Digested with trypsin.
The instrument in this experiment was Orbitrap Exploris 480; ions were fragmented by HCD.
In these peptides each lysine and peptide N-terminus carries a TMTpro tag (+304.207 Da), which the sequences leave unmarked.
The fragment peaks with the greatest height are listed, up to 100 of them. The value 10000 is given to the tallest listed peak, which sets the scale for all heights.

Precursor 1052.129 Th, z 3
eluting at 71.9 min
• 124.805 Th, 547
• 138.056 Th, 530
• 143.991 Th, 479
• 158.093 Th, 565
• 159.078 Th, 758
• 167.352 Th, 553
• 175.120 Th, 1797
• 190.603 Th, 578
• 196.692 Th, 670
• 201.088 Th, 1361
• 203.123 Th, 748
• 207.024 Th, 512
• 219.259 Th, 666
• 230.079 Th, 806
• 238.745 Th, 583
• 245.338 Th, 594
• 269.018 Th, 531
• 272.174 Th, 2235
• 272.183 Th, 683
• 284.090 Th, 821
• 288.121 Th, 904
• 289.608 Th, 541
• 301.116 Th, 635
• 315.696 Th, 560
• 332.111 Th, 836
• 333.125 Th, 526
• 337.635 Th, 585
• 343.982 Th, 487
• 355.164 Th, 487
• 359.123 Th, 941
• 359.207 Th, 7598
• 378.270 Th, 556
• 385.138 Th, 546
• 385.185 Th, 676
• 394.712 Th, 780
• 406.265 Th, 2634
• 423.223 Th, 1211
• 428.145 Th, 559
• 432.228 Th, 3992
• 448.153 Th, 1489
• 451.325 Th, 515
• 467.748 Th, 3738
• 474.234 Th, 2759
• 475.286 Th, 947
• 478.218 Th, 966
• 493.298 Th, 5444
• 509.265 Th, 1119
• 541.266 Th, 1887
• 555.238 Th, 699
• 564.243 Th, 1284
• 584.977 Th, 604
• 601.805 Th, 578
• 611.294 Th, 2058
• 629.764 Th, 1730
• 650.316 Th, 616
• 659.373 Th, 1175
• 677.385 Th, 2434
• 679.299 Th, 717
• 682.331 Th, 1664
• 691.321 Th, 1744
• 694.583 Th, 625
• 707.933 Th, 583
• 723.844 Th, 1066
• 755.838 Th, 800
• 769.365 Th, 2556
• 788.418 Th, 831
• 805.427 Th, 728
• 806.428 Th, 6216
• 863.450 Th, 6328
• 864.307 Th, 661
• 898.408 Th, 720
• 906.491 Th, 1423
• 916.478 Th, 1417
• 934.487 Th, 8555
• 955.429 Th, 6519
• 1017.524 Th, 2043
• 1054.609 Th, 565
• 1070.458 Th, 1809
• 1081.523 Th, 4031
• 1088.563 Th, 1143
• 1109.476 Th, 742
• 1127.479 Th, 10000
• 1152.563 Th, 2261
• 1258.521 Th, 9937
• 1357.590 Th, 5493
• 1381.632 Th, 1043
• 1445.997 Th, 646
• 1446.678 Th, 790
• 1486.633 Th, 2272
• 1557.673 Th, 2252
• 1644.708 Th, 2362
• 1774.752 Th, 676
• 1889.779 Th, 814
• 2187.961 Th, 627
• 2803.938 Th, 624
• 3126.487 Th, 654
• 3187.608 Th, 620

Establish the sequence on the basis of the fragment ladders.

Neutral precursor mass: 3153.365 Da, from m/z 1052.129 at charge 3+.

With water plus a proton (19.018) as the starting point, the y ladder from the C-terminus reads:
y1 175.120: +156.102 = R
y2 272.174: +97.054 = P
y3 359.207: +87.033 = S
y4 474.234: +115.027 = D
y5 611.294: +137.060 = H
y6 682.331: +71.037 = A
y7 769.365: +87.034 = S
y8 898.408: +129.043 = E
y9 955.429: +57.021 = G
y10 1070.458: +115.029 = D
y11 1127.479: +57.021 = G
y12 1258.521: +131.042 = M
y13 1357.590: +99.069 = V
y14 1486.633: +129.043 = E
y15 1557.673: +71.040 = A
y16 1644.708: +87.035 = S
MH+ exceeds the last y ion by 1509.66, corresponding to a gap (residues unknown)

b series (read from the N-terminus; start 1.007, a proton):
b1 406.265: +405.258 = T with the terminal +304.21
b2 493.298: +87.033 = S
b4 677.385: +184.087 = tentatively P + S, order unknown
b5 806.428: +129.043 = E
b6 863.450: +57.022 = G
b7 934.487: +71.037 = A
b8 1081.523: +147.036 = M(+15.99)
b9 1152.563: +71.040 = A
b11 1381.632: +229.069 = tentatively D + N, order unknown

From b 1381.632, y 1644.708 and the neutral mass: 129.04 = E

These steps get as far as TS<gap 184.087>EGAM(+15.99)A<gap 229.069>ESAEVMGDGESAHDSPR, leaving the gaps open.

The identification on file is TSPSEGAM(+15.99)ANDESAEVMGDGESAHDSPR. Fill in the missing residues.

- PS: calculated 184.085, observed 184.087
- ND: calculated 229.070, observed 229.069
Whole peptide: calculated 3153.342 Da, measured 3153.365.

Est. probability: 0.99
Ions assigned: 158.093 -> y1-NH3, 159.078 -> internal SA, 175.120 -> y1, 201.088 -> internal AE, 230.079 -> internal ND, 272.174 -> y2, 288.121 -> internal ESA, 301.116 -> internal AND, 332.111 -> internal DES, 333.125 -> internal M(+15.99)AN, 359.123 -> internal NDE, 359.207 -> y3, 378.270 -> a1, 385.185 -> y7++, 406.265 -> b1, 448.153 -> internal M(+15.99)AND, 474.234 -> y4, 475.286 -> b2-H2O, 478.218 -> y9++, 493.298 -> b2, 555.238 -> y11-H2O++, 564.243 -> y11++, 611.294 -> y5, 629.764 -> y12++, 659.373 -> b4-H2O, 677.385 -> b4, 679.299 -> y13++, 682.331 -> y6, 769.365 -> y7, 788.418 -> b5-H2O, 806.428 -> b5, 863.450 -> b6, 898.408 -> y8, 906.491 -> a7, 916.478 -> b7-H2O, 934.487 -> b7, 955.429 -> y9, 1017.524 -> b8-CH4SO, 1070.458 -> y10, 1081.523 -> b8, 1088.563 -> b9-CH4SO, 1109.476 -> y11-H2O, 1127.479 -> y11, 1152.563 -> b9, 1258.521 -> y12, 1357.590 -> y13, 1381.632 -> b11, 1446.678 -> b12-CH4SO, 1486.633 -> y14, 1557.673 -> y15, 1644.708 -> y16